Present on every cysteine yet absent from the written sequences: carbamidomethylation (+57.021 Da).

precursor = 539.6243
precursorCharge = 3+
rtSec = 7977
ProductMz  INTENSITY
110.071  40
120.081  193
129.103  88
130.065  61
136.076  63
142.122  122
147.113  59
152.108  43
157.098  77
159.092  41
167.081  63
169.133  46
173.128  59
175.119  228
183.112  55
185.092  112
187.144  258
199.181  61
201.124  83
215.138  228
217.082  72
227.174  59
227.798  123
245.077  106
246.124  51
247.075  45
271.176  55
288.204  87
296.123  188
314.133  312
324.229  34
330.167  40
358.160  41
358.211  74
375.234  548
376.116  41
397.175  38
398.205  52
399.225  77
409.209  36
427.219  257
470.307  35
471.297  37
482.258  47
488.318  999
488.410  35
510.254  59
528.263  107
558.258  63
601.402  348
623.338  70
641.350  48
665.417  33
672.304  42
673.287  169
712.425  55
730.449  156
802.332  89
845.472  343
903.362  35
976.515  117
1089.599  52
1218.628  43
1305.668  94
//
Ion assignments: 175.119 = y1, 288.204 = y2, 375.234 = y3, 488.318 = y4, 601.402 = y5, 730.449 = y6, 845.472 = y7, 976.515 = y8, 1089.599 = y9, 1218.628 = y10, 1305.668 = y11, 215.138 = b2, 399.225 = b4, 528.263 = b5, 641.350 = b6, 271.176 = y2-NH3, 358.211 = y3-NH3, 470.307 = y4-H2O, 471.297 = y4-NH3, 712.425 = y6-H2O, 510.254 = b5-H2O, 623.338 = b6-H2O, 187.144 = a2, 157.098 = internal PS-CO, 167.081 = internal PS-H2O, 173.128 = internal IS-CO, 183.112 = internal IS-H2O, 185.092 = internal PS, 199.181 = internal II-CO, 201.124 = internal IS, 217.082 = internal SE, 227.174 = internal II, 245.077 = internal DE, 247.075 = internal MD, 296.123 = internal PSE-H2O, 314.133 = internal PSE, 330.167 = internal SEL, 358.160 = internal DEI, 376.116 = internal MDE, 427.219 = internal PSEL, 558.258 = internal PSELM, 673.287 = internal PSELMD
Best candidate: ITPSELMDEIISIR, probability 99%
PTMs: none; Molecular formula: C70H121N17O24S; Precursor error: +1.2 ppm; Explained intensity: 81%; Bonds covered: 12 of 13; From protein: Myoferlin (Myof, Q69ZN7); Residues: 251-264; Species: Mus musculus; Precursor neutral mass: 1615.851 Da; Specificity: one end was not made by the enzyme

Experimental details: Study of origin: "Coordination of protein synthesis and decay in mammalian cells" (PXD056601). The biological material was derived from Mus musculus. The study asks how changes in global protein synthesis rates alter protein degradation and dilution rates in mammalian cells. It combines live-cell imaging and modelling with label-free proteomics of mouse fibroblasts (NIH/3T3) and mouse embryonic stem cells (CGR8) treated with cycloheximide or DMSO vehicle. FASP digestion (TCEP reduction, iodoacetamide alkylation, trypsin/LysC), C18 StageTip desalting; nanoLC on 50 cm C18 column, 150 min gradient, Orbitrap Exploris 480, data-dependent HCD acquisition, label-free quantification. Enzyme: trypsin. Acquisition details: instrument Orbitrap Exploris 480, fragmentation HCD.